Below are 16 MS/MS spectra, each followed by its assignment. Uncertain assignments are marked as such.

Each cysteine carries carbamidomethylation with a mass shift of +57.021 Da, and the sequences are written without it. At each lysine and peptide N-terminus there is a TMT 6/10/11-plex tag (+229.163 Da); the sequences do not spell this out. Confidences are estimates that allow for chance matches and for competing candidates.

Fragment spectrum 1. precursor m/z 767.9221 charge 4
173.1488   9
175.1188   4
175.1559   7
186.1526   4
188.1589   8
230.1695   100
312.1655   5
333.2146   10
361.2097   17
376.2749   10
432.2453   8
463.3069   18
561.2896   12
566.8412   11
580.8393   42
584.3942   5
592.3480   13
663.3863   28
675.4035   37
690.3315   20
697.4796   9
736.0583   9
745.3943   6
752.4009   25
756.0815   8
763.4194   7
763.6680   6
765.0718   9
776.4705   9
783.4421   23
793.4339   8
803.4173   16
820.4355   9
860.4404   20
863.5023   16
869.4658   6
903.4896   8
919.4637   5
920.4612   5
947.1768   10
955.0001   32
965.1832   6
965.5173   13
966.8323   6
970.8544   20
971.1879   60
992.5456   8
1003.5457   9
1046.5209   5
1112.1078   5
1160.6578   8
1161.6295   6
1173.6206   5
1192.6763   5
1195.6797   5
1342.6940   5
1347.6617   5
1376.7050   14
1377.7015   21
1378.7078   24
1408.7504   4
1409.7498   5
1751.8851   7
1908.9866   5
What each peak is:
  230.1695 intact tag
  580.8393 b6(2+)
  675.4035 y8(2+)
  955.0001 y13(2+)
  663.3863 y4
  752.4009 b9(2+)
  783.4421 y10(2+)
  690.3315 b4
  860.4404 b11(2+)
  463.3069 y2
  361.2097 b1
  803.4173 b5
  863.5023 y6
  592.3480 y3
  561.2896 b3
  376.2749 y1
  333.2146 a1
  776.4705 y5
  765.0718 b14(3+)
  736.0583 b13(3+)
  756.0815 y14(3+)
  903.4896 y18(3+)
  432.2453 b2
  992.5456 y7
  763.4194 prec-H2O(4+)
  763.6680 prec-NH3(4+)
  869.4658 b17(3+)
  1908.9866 y13
Best hit: MAEELKPMDTDKESIAESK (0.99)

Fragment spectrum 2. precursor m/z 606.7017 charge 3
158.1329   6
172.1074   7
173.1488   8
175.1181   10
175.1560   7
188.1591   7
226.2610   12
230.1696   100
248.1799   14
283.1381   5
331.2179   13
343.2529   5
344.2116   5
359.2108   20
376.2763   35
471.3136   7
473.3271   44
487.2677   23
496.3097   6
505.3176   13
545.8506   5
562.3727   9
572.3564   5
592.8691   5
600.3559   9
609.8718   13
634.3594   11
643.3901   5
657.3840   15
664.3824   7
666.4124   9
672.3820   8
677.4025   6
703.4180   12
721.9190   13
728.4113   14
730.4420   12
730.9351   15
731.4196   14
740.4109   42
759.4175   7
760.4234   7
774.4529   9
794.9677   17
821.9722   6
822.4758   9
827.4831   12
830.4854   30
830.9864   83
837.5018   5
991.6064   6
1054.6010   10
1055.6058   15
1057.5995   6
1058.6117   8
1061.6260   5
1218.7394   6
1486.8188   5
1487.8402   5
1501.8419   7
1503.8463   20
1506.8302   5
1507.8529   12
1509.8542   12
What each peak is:
  230.1696 intact tag
  376.2763 y1
  487.2677 b2
  359.2108 b1
  657.3840 b4
  728.4113 b5
  609.8718 y7(2+)
  331.2179 a1
  721.9190 b9(2+)
  505.3176 y2
  730.4420 y9(2+)
  827.4831 b6
  634.3594 y3
  666.4124 y8(2+)
  600.3559 b3
  496.3097 y4(2+)
  991.6064 y4
  1218.7394 y7
  572.3564 a3
  545.8506 y5(2+)
  592.8691 b7(2+)
Best hit: EQLGAVKEEK (0.99)

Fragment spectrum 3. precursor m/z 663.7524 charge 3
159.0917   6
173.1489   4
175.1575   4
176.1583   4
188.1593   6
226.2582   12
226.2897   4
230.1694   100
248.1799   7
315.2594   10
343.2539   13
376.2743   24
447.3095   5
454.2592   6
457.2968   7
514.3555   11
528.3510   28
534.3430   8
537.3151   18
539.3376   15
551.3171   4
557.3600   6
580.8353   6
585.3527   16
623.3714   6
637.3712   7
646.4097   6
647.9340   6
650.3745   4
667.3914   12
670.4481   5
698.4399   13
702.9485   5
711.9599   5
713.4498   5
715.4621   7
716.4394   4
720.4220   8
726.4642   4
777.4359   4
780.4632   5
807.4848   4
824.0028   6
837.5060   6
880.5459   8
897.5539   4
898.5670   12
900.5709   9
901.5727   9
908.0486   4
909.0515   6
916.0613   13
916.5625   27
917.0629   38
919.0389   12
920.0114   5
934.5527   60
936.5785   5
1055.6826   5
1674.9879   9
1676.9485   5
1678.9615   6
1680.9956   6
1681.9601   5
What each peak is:
  230.1694 intact tag
  934.5527 y6
  528.3510 b5(2+)
  376.2743 y1
  585.3527 b3
  539.3376 y2
  698.4399 b4
  343.2539 b1
  667.3914 y3
  315.2594 a1
  457.2968 b2
  837.5060 y5
  824.0028 y10(2+)
  557.3600 a3
  646.4097 y7(2+)
  1055.6826 b5
  713.4498 int(NQLK)
  702.9485 y8(2+)
  807.4848 b10(2+)
  650.3745 y3-NH3
Best hit: LNQLKPGLQYK (0.99)

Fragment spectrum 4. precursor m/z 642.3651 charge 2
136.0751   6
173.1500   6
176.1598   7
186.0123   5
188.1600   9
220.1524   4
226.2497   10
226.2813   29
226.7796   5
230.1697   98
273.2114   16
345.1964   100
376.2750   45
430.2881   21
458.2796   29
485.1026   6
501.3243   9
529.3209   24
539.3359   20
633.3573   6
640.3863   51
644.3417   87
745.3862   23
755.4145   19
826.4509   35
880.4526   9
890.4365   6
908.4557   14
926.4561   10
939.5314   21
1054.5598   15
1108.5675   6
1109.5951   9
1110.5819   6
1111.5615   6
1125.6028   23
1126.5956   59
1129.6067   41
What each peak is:
  345.1964 b1
  230.1697 intact tag
  644.3417 b4
  640.3863 y3
  376.2750 y1
  826.4509 y5
  458.2796 b2
  529.3209 b3
  745.3862 b5
  430.2881 a2
  939.5314 y6
  539.3359 y2
  755.4145 y4
  908.4557 b6
  501.3243 a3
  633.3573 prec-H2O(2+)
  136.0751 immonium Y
  890.4365 b6-H2O
Best hit: DIADTYK (0.99)

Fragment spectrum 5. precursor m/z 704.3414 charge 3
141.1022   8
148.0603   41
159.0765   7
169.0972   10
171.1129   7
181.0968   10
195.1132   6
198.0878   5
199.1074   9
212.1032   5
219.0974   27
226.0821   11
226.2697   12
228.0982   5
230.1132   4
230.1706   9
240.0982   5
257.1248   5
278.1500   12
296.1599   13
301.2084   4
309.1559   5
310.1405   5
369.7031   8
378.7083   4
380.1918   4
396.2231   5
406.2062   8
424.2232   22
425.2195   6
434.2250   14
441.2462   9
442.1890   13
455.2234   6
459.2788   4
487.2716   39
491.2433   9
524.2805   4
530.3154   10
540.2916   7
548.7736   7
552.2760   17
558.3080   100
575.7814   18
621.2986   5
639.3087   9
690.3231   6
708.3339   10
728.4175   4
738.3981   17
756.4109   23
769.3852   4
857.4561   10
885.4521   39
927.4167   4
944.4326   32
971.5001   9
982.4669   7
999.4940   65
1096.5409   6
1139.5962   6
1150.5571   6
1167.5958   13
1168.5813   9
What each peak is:
  558.3080 b4
  999.4940 b8
  148.0603 y1
  885.4521 b7
  487.2716 b3
  944.4326 y9
  219.0974 y2
  756.4109 b6
  552.2760 int(PPTQQ)
  738.3981 b6-H2O
  296.1599 int(PPT)
  1167.5958 b10
  278.1500 int(PPT-H2O)
  181.0968 int(PT-H2O)
  530.3154 a4
  857.4561 a7
  169.0972 int(AP)
  199.1074 int(PT)
  230.1706 intact tag
  971.5001 a8
  639.3087 int(PPTQQS)
  141.1022 int(AP-CO)
  159.0765 int(SA)
  171.1129 int(PT-CO)
  982.4669 b8-NH3
  1096.5409 b9
  1139.5962 a10
  1150.5571 b10-NH3
  455.2234 int(PTQQ)
  195.1132 int(PP)
  212.1032 int(NP)
  257.1248 int(QQ)
  230.1132 int(TQ)
  380.1918 int(NPAP)
  459.2788 a3
  301.2084 b1
  728.4175 a6
Best hit: AGEAPTENPAPPTQQSSAE (0.99)

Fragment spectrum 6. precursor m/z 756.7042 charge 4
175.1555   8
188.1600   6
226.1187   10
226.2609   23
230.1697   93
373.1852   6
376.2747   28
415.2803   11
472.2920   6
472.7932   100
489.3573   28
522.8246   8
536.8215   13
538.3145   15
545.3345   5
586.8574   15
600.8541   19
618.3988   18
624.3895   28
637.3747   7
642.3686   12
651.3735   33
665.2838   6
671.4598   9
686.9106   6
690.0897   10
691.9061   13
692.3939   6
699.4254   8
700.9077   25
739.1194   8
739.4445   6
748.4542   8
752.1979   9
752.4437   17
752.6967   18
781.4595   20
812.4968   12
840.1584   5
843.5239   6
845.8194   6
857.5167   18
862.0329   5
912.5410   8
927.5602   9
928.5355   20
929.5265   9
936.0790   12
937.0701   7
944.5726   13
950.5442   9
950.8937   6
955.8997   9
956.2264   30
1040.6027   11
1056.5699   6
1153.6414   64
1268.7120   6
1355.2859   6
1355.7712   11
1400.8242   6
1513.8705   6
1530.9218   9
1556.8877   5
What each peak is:
  472.7932 b4(2+)
  230.1697 intact tag
  1153.6414 y7
  651.3735 b7(2+)
  376.2747 y1
  624.3895 b10(3+)
  489.3573 y2
  700.9077 b8(2+)
  928.5355 y5
  781.4595 y4
  600.8541 b6(2+)
  752.6967 prec-NH3(4+) isotope
  618.3988 y3
  752.4437 prec-NH3(4+)
  944.5726 b4
  536.8215 b5(2+)
  691.9061 b8-H2O(2+)
  812.4968 y9(2+)
  642.3686 b7-H2O(2+)
  936.0790 b10(2+)
  1040.6027 y13(2+)
  415.2803 b3(2+)
  226.1187 int(PQ)
  671.4598 int(TVLK)
  927.5602 b4-NH3
  752.1979 prec-H2O(4+)
  748.4542 b13(3+)
  699.4254 b12(3+)
  912.5410 y11(2+)
  373.1852 int(PQF)
  1513.8705 b9
  845.8194 b15(3+)
  692.3939 b8-NH3(2+)
  1400.8242 b8
  862.0329 y10(2+)
Best hit: LKEDQQTVLKPQFYEIK (0.99)

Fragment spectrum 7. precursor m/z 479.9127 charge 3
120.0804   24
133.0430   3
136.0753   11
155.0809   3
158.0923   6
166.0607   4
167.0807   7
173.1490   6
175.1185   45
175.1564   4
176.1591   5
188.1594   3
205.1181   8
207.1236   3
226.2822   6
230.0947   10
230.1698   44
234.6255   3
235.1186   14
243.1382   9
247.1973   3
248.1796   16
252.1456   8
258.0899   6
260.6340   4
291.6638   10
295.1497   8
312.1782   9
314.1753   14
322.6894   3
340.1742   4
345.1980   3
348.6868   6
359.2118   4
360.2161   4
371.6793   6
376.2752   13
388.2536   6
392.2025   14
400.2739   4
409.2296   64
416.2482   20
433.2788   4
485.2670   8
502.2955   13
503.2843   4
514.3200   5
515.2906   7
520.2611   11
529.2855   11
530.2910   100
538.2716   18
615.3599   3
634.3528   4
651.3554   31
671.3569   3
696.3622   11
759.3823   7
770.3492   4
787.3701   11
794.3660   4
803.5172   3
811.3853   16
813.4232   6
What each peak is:
  530.2910 b2
  409.2296 y3
  175.1185 y1
  230.1698 intact tag
  651.3554 y5
  416.2482 b1
  538.2716 y4
  811.3853 y6
  392.2025 y3-NH3
  235.1186 int(PH)
  502.2955 a2
  787.3701 b4
  520.2611 y4-H2O
  230.0947 int(PC-CO)
  312.1782 y2
  295.1497 y2-NH3
  205.1181 y3(2+)
  759.3823 a4
  258.0899 int(PC)
  388.2536 a1
  158.0923 y1-NH3
  260.6340 y4-H2O(2+)
  770.3492 b4-NH3
  794.3660 y6-NH3
  207.1236 int(PH-CO)
  133.0430 immonium C(cam)
Best hit: WNPCLEPHR (0.99)

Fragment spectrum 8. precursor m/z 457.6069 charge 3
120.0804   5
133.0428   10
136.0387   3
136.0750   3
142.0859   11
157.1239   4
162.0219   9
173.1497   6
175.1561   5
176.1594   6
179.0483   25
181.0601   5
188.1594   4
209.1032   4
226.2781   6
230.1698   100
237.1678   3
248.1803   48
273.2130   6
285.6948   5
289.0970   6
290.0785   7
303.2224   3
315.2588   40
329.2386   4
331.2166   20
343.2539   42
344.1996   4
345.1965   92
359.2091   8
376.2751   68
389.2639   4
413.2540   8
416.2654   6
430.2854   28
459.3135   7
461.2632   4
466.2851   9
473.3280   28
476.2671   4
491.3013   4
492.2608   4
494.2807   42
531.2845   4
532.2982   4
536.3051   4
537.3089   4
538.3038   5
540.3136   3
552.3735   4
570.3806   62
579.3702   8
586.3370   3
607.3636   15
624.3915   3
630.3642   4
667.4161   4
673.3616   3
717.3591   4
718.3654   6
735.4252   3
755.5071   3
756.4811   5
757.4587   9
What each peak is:
  230.1698 intact tag
  376.2751 y1
  331.2166 a1
  359.2091 b1
  491.3013 y2
  630.3642 b4
Best hit: ELASLHDK (0.50)

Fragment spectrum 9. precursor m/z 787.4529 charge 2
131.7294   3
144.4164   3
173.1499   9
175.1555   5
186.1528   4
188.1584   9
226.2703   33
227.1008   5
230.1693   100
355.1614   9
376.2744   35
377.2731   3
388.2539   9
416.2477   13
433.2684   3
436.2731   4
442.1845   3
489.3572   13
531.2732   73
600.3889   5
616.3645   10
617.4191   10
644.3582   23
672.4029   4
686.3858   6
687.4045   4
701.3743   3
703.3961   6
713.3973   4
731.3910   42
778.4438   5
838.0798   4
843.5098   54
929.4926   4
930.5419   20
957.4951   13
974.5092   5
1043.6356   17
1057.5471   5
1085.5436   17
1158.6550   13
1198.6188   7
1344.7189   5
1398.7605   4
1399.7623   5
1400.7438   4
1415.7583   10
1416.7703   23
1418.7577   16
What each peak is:
  230.1693 intact tag
  531.2732 b2
  843.5098 y5
  731.3910 b4
  376.2744 y1
  644.3582 b3
  930.5419 y6
  1085.5436 b7
  1043.6356 y7
  489.3572 y2
  1158.6550 y8
  416.2477 b1
  617.4191 y3
  616.3645 a3
  355.1614 int(PEQ)
  388.2539 a1
  1198.6188 b8
  703.3961 a4
  1057.5471 a7
  778.4438 prec-H2O(2+)
  600.3889 y3-NH3
  227.1008 int(PE)
Best hit: WDLSPEQIK (0.99)

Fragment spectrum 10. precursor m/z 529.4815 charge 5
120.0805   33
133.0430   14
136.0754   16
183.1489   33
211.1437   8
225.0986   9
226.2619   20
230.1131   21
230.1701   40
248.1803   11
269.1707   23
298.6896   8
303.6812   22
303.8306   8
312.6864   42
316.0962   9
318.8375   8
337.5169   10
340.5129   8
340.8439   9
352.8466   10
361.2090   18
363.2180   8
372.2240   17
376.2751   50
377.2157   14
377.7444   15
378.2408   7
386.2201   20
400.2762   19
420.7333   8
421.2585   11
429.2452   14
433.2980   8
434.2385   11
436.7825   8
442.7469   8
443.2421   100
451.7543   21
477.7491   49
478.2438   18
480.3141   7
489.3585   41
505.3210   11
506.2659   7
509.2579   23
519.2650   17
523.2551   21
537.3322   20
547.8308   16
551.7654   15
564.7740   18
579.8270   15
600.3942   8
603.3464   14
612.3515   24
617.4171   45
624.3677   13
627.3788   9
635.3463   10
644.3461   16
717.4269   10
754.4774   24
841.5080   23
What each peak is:
  443.2421 b6(2+)
  376.2751 y1
  617.4171 y3
  312.6864 b4(2+)
  489.3585 y2
  230.1701 intact tag
  120.0805 immonium F
  183.1489 int(PI-CO)
  754.4774 y4
  612.3515 y9-CH4SO(2+)
  269.1707 b3(2+)
  841.5080 y5
  303.6812 b4-H2O(2+)
  523.2551 b7(2+)
  537.3322 b3
  386.2201 b5(2+)
  400.2762 b2
  564.7740 b8-H2O(2+)
  644.3461 y9(2+)
  547.8308 y8-CH4SO(2+)
  377.7444 y4(2+)
  579.8270 y8(2+)
  133.0430 immonium C(cam)
  377.2157 b5-H2O(2+)
  624.3677 b4
  434.2385 b6-H2O(2+)
  421.2585 y5(2+)
  635.3463 y9-H2O(2+)
  225.0986 int(HS)
  600.3942 y3-NH3
  211.1437 int(PI)
Best hit: VAHSFNCTPIEGM(ox)LSHQLK (0.99)

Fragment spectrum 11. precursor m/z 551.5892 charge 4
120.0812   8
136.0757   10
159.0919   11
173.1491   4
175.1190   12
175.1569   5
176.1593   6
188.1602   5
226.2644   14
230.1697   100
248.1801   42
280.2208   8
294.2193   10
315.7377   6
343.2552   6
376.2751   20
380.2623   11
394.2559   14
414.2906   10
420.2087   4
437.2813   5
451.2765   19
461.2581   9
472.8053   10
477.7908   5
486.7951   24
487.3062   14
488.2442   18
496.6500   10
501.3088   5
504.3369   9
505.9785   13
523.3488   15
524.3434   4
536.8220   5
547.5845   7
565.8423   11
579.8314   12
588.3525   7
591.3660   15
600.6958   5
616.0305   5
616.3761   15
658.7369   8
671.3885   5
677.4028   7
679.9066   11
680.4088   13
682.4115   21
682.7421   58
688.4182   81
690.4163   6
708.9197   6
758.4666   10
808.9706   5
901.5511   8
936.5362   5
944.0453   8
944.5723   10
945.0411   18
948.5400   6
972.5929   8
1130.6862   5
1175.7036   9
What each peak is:
  230.1697 intact tag
  688.4182 y4
  486.7951 b5(2+)
  376.2751 y1
  451.2765 b4(2+)
  523.3488 y5(2+)
  616.3761 y6(2+)
  591.3660 y3
  487.3062 y2-NH3
  394.2559 b3(2+)
  505.9785 b7(3+)
  579.8314 b6(2+)
  159.0919 immonium W
  758.4666 b7(2+)
  294.2193 b1(2+)
  504.3369 y2
  901.5511 b4
  972.5929 b5
  708.9197 y8(2+)
  808.9706 y10(2+)
  477.7908 b5-H2O(2+)
  671.3885 y4-NH3
Best hit: KAENAWKPSQK (0.99)

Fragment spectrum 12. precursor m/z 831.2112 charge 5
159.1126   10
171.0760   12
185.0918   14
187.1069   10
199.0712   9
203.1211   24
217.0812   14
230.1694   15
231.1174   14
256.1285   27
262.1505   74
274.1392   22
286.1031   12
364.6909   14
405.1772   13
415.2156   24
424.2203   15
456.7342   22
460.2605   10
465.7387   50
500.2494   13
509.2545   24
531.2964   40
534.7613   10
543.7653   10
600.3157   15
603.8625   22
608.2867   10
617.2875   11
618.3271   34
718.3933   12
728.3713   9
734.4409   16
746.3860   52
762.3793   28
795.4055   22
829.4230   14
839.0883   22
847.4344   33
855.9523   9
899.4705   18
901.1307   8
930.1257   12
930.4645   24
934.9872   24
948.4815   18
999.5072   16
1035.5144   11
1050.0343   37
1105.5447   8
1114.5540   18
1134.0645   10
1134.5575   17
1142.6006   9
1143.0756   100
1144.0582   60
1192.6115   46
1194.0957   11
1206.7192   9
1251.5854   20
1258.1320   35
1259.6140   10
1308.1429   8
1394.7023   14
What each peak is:
  1143.0756 y17(2+)
  262.1505 y2
  746.3860 b5
  531.2964 b3
  1050.0343 y15(2+)
  618.3271 b4
  847.4344 b6
  762.3793 y17(3+)
  256.1285 int(SSV-H2O)
  934.9872 y13(2+)
  203.1211 int(VM-CO)
  930.4645 b7-H2O
  795.4055 y18(3+)
  603.8625 y6(2+)
  839.0883 y19(3+)
  274.1392 int(SSV)
  1251.5854 b10
  899.4705 y12(2+)
  1114.5540 y16(2+)
  948.4815 b7
  1134.5575 y17-NH3(2+)
  734.4409 y4
  999.5072 y14(2+)
  600.3157 b4-H2O
  230.1694 intact tag
  217.0812 int(SE)
  829.4230 b6-H2O
  231.1174 int(VM)
  405.1772 int(SSVM)
  930.1257 y22(3+)
  718.3933 a5
  1035.5144 b8
  1134.0645 y17-H2O(2+)
  159.1126 int(SV-CO)
  460.2605 b2
  187.1069 int(SV)
  855.9523 y11(2+)
  1206.7192 y6
  728.3713 b5-H2O
  199.0712 int(SE-H2O)
  1105.5447 y16-H2O(2+)
Best hit: ETASQTTSSEISSVMVGETEASSSSQDKDKDSR (0.99)

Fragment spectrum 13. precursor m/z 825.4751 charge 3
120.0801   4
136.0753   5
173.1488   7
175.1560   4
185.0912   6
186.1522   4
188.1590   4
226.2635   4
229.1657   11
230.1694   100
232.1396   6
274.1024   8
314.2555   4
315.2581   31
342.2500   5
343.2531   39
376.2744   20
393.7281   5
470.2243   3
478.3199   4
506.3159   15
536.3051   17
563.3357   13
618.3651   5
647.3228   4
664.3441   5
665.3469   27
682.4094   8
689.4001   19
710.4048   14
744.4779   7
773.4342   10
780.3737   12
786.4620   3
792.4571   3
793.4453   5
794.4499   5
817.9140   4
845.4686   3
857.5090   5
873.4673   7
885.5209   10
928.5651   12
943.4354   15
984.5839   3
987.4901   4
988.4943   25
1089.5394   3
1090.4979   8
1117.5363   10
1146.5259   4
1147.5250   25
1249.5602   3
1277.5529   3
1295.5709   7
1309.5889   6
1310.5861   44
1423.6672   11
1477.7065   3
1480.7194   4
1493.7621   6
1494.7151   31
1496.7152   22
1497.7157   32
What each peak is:
  230.1694 intact tag
  376.2744 y1
  689.4001 b5
  928.5651 y7
  885.5209 b7
  744.4779 y5
  618.3651 b4
  984.5839 b8
  786.4620 b6
Best hit: TSSLAPVVGTTTTTPSPSAIK (0.90)

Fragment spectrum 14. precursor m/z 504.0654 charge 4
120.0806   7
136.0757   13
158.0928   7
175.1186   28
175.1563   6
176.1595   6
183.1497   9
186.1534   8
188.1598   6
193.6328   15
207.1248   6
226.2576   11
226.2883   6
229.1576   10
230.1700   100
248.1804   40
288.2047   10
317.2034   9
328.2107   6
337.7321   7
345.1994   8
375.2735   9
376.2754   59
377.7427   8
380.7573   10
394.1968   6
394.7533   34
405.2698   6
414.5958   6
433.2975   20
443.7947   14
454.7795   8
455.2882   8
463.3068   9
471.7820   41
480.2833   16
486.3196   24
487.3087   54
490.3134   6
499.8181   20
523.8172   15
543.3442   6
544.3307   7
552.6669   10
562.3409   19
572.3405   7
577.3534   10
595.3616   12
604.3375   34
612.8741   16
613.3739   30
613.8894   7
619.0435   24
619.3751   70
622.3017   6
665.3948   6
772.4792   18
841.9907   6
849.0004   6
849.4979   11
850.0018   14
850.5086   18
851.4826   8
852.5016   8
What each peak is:
  230.1700 intact tag
  376.2754 y1
  394.7533 b3(2+)
  613.3739 y9(2+)
  499.8181 b5(2+)
  433.2975 y2
  562.3409 y3
  772.4792 y5
  612.8741 b7-NH3(2+)
  317.2034 b1
  377.7427 y5-H2O(2+)
  337.7321 b2(2+)
  544.3307 y3-H2O
  414.5958 b7(3+)
  543.3442 b6(2+)
Best hit: SKNPISRPLEGK (0.99)

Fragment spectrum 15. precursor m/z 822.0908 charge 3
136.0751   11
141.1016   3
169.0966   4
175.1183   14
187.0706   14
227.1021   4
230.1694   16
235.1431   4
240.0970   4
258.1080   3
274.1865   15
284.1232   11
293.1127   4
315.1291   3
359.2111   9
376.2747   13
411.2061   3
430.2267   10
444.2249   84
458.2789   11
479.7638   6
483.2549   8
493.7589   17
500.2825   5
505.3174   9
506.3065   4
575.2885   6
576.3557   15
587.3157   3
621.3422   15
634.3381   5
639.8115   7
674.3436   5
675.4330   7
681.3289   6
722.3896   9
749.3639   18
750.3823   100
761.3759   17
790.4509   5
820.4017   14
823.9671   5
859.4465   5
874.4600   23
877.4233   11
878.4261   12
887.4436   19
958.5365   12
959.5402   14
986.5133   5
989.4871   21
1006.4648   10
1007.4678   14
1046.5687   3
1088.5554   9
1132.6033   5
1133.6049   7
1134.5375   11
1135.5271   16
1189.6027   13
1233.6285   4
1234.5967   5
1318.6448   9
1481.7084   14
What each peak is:
  749.3639 b4
  230.1694 intact tag
  576.3557 y3
  959.5402 y7 isotope
  820.4017 b5
  376.2747 y1
  958.5365 y7
  878.4261 b6 isotope
  877.4233 b6
  1006.4648 b7
  359.2111 b1
  505.3174 y2
  1133.6049 y9 isotope
  1132.6033 y9
  634.3381 b3
  790.4509 y5
Best hit: EFQDAGEQVVSSPADVAEK (0.99)

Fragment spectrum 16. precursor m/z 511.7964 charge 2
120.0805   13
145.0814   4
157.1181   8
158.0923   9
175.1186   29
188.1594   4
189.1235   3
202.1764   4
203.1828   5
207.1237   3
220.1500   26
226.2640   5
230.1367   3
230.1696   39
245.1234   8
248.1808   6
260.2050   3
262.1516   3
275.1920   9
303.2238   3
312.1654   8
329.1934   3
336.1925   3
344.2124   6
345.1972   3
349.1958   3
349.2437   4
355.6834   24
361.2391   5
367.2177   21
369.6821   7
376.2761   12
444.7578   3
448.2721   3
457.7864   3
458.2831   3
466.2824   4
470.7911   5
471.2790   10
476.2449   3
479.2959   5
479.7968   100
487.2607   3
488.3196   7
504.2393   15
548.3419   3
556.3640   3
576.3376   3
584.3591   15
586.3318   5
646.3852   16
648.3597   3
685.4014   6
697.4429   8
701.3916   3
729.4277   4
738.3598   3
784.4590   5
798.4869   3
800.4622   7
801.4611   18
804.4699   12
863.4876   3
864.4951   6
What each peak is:
  479.7968 prec-CH4SO(2+)
  230.1696 intact tag
  175.1186 y1
  646.3852 y6
  584.3591 b4-CH4SO
  471.2790 b3-CH4SO
  158.0923 y1-NH3
  697.4429 b5-CH4SO
  245.1234 y2-NH3
  488.3196 y4
  648.3597 b4
  262.1516 y2
Best hit: M(ox)GTLLSR (0.90)

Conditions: In terms of species, the sample is from Homo sapiens. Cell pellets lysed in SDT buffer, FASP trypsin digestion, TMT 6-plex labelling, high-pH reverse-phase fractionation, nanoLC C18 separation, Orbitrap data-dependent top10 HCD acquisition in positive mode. Sample details: strain: SaOS-2; material: osteosarcoma cells; tmt mix: MST4 overexpression and empty vector control, three replicates each. Enzyme: trypsin. The peptide ions were fragmented by HCD; the mass spectrometer was Orbitrap Fusion.